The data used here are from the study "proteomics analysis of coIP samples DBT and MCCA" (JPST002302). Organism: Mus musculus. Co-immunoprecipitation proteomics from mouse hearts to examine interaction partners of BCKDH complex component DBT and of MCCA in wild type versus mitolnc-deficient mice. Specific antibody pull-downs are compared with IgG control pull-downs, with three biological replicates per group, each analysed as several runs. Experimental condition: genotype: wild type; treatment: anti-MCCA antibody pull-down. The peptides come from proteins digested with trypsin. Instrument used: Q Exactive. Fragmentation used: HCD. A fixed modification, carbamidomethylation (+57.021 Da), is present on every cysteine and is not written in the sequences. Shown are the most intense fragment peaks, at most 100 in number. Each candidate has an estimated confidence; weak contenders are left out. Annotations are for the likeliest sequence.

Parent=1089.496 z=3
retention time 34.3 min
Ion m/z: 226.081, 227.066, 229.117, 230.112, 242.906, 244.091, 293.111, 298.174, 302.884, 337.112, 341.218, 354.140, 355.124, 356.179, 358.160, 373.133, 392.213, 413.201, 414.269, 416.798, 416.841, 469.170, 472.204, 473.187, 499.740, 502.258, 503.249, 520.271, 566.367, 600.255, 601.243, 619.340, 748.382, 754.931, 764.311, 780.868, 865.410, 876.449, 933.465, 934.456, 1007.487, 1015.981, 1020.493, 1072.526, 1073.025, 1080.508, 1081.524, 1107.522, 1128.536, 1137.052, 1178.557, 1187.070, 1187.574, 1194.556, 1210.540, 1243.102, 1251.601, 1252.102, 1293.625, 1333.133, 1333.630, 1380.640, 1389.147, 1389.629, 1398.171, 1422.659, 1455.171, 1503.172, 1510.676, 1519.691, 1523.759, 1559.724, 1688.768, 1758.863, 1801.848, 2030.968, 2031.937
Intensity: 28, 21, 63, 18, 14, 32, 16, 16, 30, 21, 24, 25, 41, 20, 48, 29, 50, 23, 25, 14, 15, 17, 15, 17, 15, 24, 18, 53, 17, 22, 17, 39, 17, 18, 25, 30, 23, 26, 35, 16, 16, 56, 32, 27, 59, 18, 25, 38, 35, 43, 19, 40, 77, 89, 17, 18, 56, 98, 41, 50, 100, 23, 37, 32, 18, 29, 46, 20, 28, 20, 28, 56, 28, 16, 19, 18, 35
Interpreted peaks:
y4 392.213
y5 +Q 520.271
y6 +V 619.340
y7 +E 748.382
y8 +Q 876.449
y9 +G 933.465
y10 +S 1020.493
y11 +S 1107.522
y12 +S 1194.556
y13 +V 1293.625
y14 +E 1422.659
y15 +H 1559.724
y16 +E 1688.768
y17 +I 1801.848
y19 +TQ 2030.968
y19 2+ 1015.981
y20 2+ +I 1072.526
y21 2+ +Q(deam) 1137.052
y22 2+ +T 1187.574
y23 2+ +E 1252.102
y24 2+ +Y 1333.630
y26 2+ +N(deam)Q 1455.171
y27 2+ +E 1519.691
b2 +DI 229.117
b3 +E 358.160
b4 +N(deam) 473.187
b5 +Q 601.243
b6 +Y 764.311
y5-H2O 502.258
y5-NH3 503.249
y21-NH3 2+ 1128.536
y22-H2O 2+ 1178.557
y25-NH3 2+ 1389.147
y27-H2O 2+ 1510.676
int(TQ) 230.112
int(N(deam)Q) 244.091
int(YE) 293.111
int(EN(deam)Q-H2O) 355.124
int(EN(deam)Q) 373.133
y20 2+ M+1 1073.025
Matches:
1. DIEN(deam)QYETQ(deam)ITQIEHEVSSSGQEVQSSAK: 0.65
2. DIENQ(deam)YETQ(deam)ITQIEHEVSSSGQEVQSSAK: 0.30
Observed mass: 3265.466 Da